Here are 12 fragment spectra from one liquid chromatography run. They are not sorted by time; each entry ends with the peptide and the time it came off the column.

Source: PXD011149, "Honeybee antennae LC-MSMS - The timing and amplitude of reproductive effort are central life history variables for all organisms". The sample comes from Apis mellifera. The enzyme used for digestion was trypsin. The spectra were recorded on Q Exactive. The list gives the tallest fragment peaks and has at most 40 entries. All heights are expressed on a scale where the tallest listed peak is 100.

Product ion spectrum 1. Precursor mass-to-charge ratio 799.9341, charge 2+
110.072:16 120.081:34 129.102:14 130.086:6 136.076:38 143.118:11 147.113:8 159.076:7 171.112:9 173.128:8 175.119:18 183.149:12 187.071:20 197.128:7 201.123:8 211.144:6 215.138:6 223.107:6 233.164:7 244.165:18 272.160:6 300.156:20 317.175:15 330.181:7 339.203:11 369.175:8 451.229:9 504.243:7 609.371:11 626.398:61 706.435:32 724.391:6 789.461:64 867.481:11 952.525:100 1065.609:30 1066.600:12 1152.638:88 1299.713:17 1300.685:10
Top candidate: GELFSLYYPQLLR - 0.99
Labelled peaks: 175.119 [y1]; 626.398 [y5]; 789.461 [y6]; 952.525 [y7]; 1065.609 [y8]; 1152.638 [y9]; 1299.713 [y10]; 187.071 [b2]; 300.156 [b3]; 609.371 [y5-NH3]; 159.076 [a2]; 272.160 [a3]; 173.128 [int(SL-CO)]; 201.123 [int(SL)]; 339.203 [int(PQL)]; 120.081 [immonium F]; 136.076 [immonium Y]
RT (min): 99.7

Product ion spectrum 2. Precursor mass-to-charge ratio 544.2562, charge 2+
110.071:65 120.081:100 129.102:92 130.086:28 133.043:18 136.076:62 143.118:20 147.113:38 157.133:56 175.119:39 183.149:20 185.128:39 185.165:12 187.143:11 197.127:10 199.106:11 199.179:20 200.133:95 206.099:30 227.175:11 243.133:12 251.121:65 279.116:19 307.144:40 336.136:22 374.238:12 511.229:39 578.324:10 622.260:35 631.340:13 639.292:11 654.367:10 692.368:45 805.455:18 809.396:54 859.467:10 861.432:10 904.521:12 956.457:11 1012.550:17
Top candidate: MFGIQGFC[Carbamidomethyl]K - 0.99
Labelled peaks: 147.113 [y1]; 307.144 [y2]; 511.229 [y4]; 639.292 [y5]; 809.396 [y7]; 956.457 [y8]; 279.116 [b2]; 336.136 [b3]; 129.102 [y1-H2O]; 130.086 [y1-NH3]; 622.260 [y5-NH3]; 251.121 [a2]; 120.081 [immonium F]; 133.043 [immonium C(cam)]
Likely co-fragmented peptide: AIVLNGFGGLK/2 at m/z 544.83, with 185.128 [b2]; 374.238 [y4]; 578.324 [y6]; 692.368 [y7]; 805.455 [y8]; 904.521 [y9]
RT (min): 50.8

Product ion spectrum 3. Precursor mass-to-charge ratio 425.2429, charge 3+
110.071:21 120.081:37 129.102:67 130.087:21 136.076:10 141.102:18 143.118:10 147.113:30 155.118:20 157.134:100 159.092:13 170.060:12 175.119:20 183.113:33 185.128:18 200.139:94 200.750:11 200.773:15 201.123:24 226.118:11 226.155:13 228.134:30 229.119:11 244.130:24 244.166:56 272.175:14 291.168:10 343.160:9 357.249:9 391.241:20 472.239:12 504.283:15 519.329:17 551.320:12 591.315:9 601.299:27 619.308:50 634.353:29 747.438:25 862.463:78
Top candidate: ALNIDIDKFPK - 0.99
Labelled peaks: 147.113 [y1]; 244.166 [y2]; 519.329 [y4]; 634.353 [y5]; 747.438 [y6]; 862.463 [y7]; 185.128 [b2]; 129.102 [y1-H2O]; 130.087 [y1-NH3]; 226.155 [y2-H2O]; 157.134 [a2]; 200.139 [int(LN-CO)]; 201.123 [int(ID-CO)]; 228.134 [int(LN)]; 229.119 [int(ID)]; 244.130 [int(DK)]; 343.160 [int(NID)]; 472.239 [int(DIDK)]; 504.283 [int(IDKF)]; 120.081 [immonium F]
RT (min): 47.7

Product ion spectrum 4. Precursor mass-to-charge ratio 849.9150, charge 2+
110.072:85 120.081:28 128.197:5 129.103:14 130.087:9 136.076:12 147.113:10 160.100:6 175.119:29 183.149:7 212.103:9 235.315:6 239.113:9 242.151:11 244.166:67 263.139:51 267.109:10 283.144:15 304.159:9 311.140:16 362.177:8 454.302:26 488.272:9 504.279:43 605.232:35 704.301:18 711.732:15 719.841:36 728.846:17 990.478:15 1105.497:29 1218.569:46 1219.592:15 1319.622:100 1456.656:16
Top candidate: LEHTLDELEDSLER - 0.99
Labelled peaks: 175.119 [y1]; 304.159 [y2]; 504.279 [y4]; 990.478 [y8]; 1105.497 [y9]; 1218.569 [y10]; 1319.622 [y11]; 728.846 [y12 2+]; 719.841 [y12-H2O 2+]; 362.177 [b3-H2O]; 239.113 [int(HT)]; 267.109 [int(EH)]; 110.072 [immonium H]
RT (min): 70.5

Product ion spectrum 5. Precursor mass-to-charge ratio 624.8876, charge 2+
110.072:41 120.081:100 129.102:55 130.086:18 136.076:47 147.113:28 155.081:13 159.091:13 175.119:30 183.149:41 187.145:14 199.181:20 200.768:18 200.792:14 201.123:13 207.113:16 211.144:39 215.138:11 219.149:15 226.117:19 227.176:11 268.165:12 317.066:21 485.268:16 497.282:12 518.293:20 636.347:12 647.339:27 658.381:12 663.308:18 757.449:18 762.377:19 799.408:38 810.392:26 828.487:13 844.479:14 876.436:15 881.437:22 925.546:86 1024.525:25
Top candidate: LPIPAVANVGGIK - 0.99
Labelled peaks: 147.113 [y1]; 658.381 [y7]; 757.449 [y8]; 828.487 [y9]; 925.546 [y10]; 211.144 [b2]; 129.102 [y1-H2O]; 130.086 [y1-NH3]; 183.149 [a2]; 268.165 [int(PAV)]
RT (min): 50.1

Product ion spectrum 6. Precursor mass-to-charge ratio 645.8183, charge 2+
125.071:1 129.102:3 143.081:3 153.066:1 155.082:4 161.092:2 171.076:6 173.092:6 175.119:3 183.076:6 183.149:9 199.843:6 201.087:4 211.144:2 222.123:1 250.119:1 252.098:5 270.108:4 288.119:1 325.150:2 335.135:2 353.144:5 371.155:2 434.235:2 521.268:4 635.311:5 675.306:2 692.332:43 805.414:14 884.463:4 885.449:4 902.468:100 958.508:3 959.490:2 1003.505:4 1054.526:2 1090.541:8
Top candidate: EASTPIGNSSATR - 0.99
Labelled peaks: 175.119 [y1]; 434.235 [y4]; 521.268 [y5]; 635.311 [y6]; 692.332 [y7]; 805.414 [y8]; 902.468 [y9]; 1090.541 [y11]; 201.087 [b2]; 288.119 [b3]; 675.306 [y7-NH3]; 884.463 [y9-H2O]; 885.449 [y9-NH3]; 183.076 [b2-H2O]; 270.108 [b3-H2O]; 371.155 [b4-H2O]; 173.092 [a2]; 183.149 [int(PI-CO)]; 211.144 [int(PI)]
RT (min): 10.2

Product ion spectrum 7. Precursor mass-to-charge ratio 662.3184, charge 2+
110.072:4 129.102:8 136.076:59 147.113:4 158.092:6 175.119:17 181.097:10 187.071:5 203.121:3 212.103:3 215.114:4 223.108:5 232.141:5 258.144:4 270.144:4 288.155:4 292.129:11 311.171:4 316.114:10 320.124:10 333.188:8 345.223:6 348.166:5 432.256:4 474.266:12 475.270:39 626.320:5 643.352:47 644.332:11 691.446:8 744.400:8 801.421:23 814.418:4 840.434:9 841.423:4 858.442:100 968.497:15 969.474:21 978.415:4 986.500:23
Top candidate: SSYQGGTPNVTGR - 0.99
Labelled peaks: 175.119 [y1]; 232.141 [y2]; 333.188 [y3]; 432.256 [y4]; 643.352 [y6]; 744.400 [y7]; 801.421 [y8]; 858.442 [y9]; 986.500 [y10]; 158.092 [y1-NH3]; 215.114 [y2-NH3]; 626.320 [y6-NH3]; 840.434 [y9-H2O]; 841.423 [y9-NH3]; 968.497 [y10-H2O]; 969.474 [y10-NH3]; 320.124 [b3-H2O]; 212.103 [int(PN)]; 258.144 [int(VTG)]; 292.129 [int(YQ)]; 311.171 [int(PNV)]; 136.076 [immonium Y]
RT (min): 12.0

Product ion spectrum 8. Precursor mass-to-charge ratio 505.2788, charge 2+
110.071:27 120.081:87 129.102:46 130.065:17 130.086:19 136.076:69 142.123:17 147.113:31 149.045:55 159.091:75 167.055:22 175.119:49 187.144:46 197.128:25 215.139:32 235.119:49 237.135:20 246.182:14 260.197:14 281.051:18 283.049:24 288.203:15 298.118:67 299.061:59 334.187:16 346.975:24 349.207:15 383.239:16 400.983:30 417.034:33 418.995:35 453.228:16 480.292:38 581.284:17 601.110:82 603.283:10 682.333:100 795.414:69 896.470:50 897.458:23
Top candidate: ITITQMFR - 0.99
Labelled peaks: 175.119 [y1]; 453.228 [y3]; 581.284 [y4]; 682.333 [y5]; 795.414 [y6]; 896.470 [y7]; 215.139 [b2]; 197.128 [b2-H2O]; 187.144 [a2]; 120.081 [immonium F]
RT (min): 51.9

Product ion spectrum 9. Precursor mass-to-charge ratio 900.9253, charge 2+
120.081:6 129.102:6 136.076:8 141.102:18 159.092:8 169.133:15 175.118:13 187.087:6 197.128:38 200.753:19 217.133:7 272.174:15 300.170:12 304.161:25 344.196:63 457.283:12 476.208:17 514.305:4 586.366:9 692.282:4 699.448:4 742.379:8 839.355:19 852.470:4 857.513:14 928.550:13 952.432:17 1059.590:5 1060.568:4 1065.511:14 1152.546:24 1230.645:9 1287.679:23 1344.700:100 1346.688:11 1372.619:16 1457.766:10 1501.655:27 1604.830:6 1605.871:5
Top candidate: LWEGYSLLFTDGDER - 0.99
Labelled peaks: 175.118 [y1]; 304.161 [y2]; 476.208 [y4]; 692.282 [y6]; 839.355 [y7]; 952.432 [y8]; 1065.511 [y9]; 1152.546 [y10]; 1372.619 [y12]; 300.170 [b2]; 272.174 [a2]; 120.081 [immonium F]; 136.076 [immonium Y]; 159.092 [immonium W]
RT (min): 95.8

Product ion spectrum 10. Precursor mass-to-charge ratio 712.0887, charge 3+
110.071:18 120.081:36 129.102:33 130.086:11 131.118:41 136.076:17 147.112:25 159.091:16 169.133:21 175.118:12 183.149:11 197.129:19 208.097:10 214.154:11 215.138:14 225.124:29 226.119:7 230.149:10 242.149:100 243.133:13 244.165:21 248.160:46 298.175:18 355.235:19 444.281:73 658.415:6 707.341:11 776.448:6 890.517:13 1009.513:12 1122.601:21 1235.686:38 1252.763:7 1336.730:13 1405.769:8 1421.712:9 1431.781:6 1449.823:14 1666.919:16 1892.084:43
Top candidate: LQILDALDRPLIDLTPVTK - 0.99
Labelled peaks: 147.112 [y1]; 248.160 [y2]; 444.281 [y4]; 658.415 [y6]; 1252.763 [y11]; 776.448 [y14 2+]; 1666.919 [y15]; 890.517 [y16 2+]; 242.149 [b2]; 355.235 [b3]; 129.102 [y1-H2O]; 130.086 [y1-NH3]; 230.149 [y2-H2O]; 225.124 [b2-NH3]; 214.154 [a2]; 169.133 [int(PV-CO)]; 197.129 [int(PV)]; 215.138 [int(LT)]; 298.175 [int(TPV)]
RT (min): 104.2

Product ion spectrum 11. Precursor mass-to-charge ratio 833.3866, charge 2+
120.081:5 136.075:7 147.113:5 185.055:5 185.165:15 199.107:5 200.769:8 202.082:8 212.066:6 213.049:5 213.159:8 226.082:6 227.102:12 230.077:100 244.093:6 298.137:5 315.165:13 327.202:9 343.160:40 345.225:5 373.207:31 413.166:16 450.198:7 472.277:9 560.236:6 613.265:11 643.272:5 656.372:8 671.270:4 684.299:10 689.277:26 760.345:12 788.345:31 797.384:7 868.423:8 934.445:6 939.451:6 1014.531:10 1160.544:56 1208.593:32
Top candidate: DNLYPEGEFEVPEK - 0.99
Labelled peaks: 147.113 [y1]; 373.207 [y3]; 472.277 [y4]; 934.445 [y8]; 1160.544 [y10]; 230.077 [b2]; 343.160 [b3]; 212.066 [b2-H2O]; 213.049 [b2-NH3]; 202.082 [a2]; 315.165 [a3]; 199.107 [int(PE-CO)]; 227.102 [int(PE)]; 413.166 [int(PEGE)]; 560.236 [int(PEGEF)]; 689.277 [int(PEGEFE)]; 120.081 [immonium F]; 136.075 [immonium Y]
RT (min): 50.7

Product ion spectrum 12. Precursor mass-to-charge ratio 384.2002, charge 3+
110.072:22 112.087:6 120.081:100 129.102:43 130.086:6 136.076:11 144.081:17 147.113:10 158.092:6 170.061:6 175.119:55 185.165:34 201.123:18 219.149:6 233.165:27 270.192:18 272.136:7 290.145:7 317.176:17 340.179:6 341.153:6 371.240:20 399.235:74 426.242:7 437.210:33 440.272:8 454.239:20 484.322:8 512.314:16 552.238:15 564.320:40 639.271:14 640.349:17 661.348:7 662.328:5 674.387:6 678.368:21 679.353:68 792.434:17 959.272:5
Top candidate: RLELSDFDR - 0.99
Labelled peaks: 175.119 [y1]; 290.145 [y2]; 437.210 [y3]; 552.238 [y4]; 639.271 [y5]; 270.192 [b2]; 399.235 [b3]; 512.314 [b4]; 158.092 [y1-NH3]; 272.136 [y2-H2O]; 371.240 [a3]; 484.322 [a4]; 201.123 [int(LS)]; 112.087 [immonium R-NH3]; 120.081 [immonium F]
RT (min): 44.9